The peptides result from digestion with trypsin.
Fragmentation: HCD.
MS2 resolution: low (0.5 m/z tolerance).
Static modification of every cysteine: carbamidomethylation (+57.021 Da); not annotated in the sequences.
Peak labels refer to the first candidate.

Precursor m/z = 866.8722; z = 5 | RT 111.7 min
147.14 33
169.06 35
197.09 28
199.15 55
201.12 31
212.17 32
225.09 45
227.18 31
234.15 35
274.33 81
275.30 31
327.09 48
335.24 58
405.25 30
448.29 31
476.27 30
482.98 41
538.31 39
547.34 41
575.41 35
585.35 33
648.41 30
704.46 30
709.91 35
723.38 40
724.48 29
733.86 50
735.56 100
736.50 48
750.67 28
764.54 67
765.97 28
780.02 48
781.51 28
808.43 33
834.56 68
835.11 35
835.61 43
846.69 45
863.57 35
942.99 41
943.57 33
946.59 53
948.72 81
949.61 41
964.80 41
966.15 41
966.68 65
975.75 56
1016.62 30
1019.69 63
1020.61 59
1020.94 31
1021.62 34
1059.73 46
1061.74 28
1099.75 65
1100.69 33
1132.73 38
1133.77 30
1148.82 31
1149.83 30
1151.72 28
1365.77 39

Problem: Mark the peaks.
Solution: y_1 +K (147.14), y_2 +S (234.15), y_3 +T (335.24), y_4 +L (448.29), y_5 +V (547.34), y_6 +T (648.41), y_7 +S (735.56), y_8 +V (834.56), y_9 +N (948.72), y_10 +A (1019.69), y_11 +L (1132.73), y_21^2+ (1099.75), y_29^3+ (1061.74), b_2 +LL (227.18), b_5 +SHS (538.31), b_7 +LL (764.54), b_9 +VT (964.80), b_9^2+ (482.98), b_11 +LA (1148.82), b_14^2+ +CHL (780.02), b_18^2+ (1016.62), b_10-H2O (1059.73), y_7 M+1 (736.50), y_9 M+1 (949.61), y_11 M+1 (1133.77)

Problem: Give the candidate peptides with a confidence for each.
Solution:
#1 LLSHSLLVTLACHLPNDFTPAVHASLDKFLANVSTVLTSK (almost certain)

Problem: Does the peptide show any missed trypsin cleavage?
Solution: The missed-cleavage count is 1, with no cut after K28.

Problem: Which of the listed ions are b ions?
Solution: b2, b5, b7, b9, b11, b14 and b18.

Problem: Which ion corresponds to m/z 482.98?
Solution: The ion b_9^2+ accounts for m/z 482.98: the first 9 residues (LLSHSLLVT), charge 2+.

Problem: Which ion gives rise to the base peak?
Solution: m/z 735.56 is assigned as y_7, that is, the last 7 residues (STVLTSK), charge 1+.